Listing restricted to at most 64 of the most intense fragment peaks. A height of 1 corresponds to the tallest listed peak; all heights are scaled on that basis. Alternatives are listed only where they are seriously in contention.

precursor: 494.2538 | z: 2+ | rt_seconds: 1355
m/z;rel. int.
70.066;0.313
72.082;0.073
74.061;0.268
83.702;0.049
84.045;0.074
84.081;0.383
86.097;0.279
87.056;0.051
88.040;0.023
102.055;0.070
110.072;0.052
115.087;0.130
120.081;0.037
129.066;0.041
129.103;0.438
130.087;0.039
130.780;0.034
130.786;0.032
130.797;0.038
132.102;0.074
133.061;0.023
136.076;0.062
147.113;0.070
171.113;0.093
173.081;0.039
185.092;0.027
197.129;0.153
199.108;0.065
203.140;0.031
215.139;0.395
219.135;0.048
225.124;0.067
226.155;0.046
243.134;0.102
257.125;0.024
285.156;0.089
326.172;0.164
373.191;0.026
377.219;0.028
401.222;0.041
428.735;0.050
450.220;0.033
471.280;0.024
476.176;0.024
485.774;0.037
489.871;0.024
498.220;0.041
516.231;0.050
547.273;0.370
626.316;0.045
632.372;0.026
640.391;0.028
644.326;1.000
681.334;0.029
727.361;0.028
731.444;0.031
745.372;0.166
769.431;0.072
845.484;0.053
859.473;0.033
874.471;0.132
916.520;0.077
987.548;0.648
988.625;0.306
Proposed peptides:
- EITPPSSEK	0.99
PTMs: none
Calculated mass: 986.4920 Da
Precursor error: +1.0 ppm
Bonds covered: 5 of 8
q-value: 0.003
Observed mass: 986.493 Da
Order taken from the database: E1-I2, S6-E8
Identified fragments:
  70.066 immonium P
  74.061 immonium T
  84.045 immonium E-H2O
  84.081 immonium K-NH3
  86.097 immonium L/I
  102.055 a_1
  129.103 y_1-H2O
  130.087 y_1-NH3
  147.113 y_1
  171.113 int. TP-CO
  185.092 int. PS
  199.108 int. TP
  215.139 a_2
  225.124 b_2-H2O
  243.134 b_2
  326.172 b_3-H2O
  373.191 y_7++
  450.220 y_4
  498.220 int. PPSSE
  547.273 y_5
  626.316 y_6-H2O
  644.326 y_6
  727.361 y_7-H2O
  745.372 y_7

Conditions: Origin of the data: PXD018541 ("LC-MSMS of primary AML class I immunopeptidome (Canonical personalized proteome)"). The sample analysed here came from Homo sapiens. Sample details: material: leukemic blasts; clinical group: acute myeloid leukemia; extract: MHC class I peptides. The workflow contained no protease digestion step. The instrument used was Q Exactive HF.